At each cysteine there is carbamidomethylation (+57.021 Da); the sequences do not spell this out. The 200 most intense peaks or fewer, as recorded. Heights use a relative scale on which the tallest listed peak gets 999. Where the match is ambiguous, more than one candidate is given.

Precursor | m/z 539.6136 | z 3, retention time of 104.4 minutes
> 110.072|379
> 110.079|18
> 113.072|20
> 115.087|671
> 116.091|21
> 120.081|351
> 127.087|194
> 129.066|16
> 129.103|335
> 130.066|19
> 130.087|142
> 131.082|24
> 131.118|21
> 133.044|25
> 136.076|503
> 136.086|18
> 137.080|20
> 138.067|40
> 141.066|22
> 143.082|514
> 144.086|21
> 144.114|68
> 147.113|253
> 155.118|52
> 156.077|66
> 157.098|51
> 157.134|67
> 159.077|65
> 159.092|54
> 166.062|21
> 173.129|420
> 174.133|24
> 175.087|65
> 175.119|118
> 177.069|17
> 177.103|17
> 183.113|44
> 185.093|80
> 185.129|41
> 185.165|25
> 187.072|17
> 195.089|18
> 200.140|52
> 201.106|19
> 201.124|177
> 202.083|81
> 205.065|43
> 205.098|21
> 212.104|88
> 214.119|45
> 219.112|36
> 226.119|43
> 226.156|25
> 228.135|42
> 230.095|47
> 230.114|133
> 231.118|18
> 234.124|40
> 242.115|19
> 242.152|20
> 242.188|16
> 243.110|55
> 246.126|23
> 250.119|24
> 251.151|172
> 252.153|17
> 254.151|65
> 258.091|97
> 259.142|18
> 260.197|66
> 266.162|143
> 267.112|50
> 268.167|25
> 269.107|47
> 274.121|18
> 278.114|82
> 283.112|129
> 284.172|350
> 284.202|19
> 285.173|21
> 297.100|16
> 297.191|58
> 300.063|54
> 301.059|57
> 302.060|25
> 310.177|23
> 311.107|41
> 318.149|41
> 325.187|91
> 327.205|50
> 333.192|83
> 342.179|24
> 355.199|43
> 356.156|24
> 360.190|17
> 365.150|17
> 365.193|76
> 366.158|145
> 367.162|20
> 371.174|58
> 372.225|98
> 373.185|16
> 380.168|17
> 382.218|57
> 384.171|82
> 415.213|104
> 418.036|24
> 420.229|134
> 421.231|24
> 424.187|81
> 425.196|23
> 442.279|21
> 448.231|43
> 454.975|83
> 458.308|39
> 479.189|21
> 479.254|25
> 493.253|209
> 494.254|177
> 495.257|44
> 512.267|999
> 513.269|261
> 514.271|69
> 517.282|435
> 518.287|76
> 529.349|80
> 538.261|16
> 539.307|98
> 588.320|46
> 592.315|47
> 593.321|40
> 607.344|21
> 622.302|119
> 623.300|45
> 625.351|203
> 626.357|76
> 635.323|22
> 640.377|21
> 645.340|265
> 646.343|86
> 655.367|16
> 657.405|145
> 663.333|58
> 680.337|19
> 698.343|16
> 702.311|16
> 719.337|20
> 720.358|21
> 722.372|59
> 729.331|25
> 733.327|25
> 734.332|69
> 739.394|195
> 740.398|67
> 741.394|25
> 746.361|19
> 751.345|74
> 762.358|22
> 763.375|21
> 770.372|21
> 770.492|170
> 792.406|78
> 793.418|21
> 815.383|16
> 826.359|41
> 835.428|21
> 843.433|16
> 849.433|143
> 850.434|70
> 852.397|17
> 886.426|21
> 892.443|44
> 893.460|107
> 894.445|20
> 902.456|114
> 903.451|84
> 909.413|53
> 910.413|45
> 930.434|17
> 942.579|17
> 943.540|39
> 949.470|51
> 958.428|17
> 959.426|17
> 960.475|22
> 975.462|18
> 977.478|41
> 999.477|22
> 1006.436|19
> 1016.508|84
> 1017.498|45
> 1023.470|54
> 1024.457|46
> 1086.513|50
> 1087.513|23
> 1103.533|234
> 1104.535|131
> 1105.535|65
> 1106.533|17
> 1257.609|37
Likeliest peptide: AASLK(carb)SNYNLPMHK
Confidence: strong, 95%
Chemical formula: C70H113N21O21S
Theoretical neutral mass: 1615.8141 Da
Precursor mass error: +3.0 ppm
Taxon: Homo sapiens
Order taken from the database: L4-K5
Annotated peaks:
147.113 y_1
284.172 y_2
415.213 y_3
512.267 y_4
625.351 y_5
739.394 y_6
902.456 y_7
1016.508 y_8
1103.533 y_9
143.082 b_2
230.114 b_3
129.103 y_1-H2O
130.087 y_1-NH3
266.162 y_2-H2O
494.254 y_4-H2O
722.372 y_6-NH3
999.477 y_8-NH3
1086.513 y_9-NH3
1257.609 y_10-NH3
212.104 b_3-H2O
325.187 b_4-H2O
698.343 b_7-NH3
975.462 b_9-NH3
115.087 a_2
131.082 internal AS-CO
141.066 internal AS-H2O
159.077 internal AS
173.129 internal SL-CO
183.113 internal SL-H2O
200.140 internal NL-CO
201.124 internal SL
202.083 internal SN
228.135 internal NL
250.119 internal NY-CO
259.142 internal K(carb)S
269.107 internal MH
278.114 internal NY
366.158 internal PMH
372.225 internal SLK(carb)
373.185 internal K(carb)SN
479.189 internal SNYN
110.072 Imm-H
136.076 Imm-Y
116.091 a_2+i
137.080 Imm-Y+i
144.086 b_2+i
174.133 internal SL-CO+i
231.118 b_3+i
285.173 y_2+i
367.162 internal PMH+i
495.257 y_4-H2O+i
513.269 y_4+i
514.271 y_4+2i
626.357 y_5+i
740.398 y_6+i
903.451 y_7+i
1087.513 y_9-NH3+i
1104.535 y_9+i
1105.535 y_9+2i
1106.533 y_9+3i

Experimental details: Biological source: Homo sapiens. Proteolysis: trypsin. For these spectra the fragmentation method was HCD.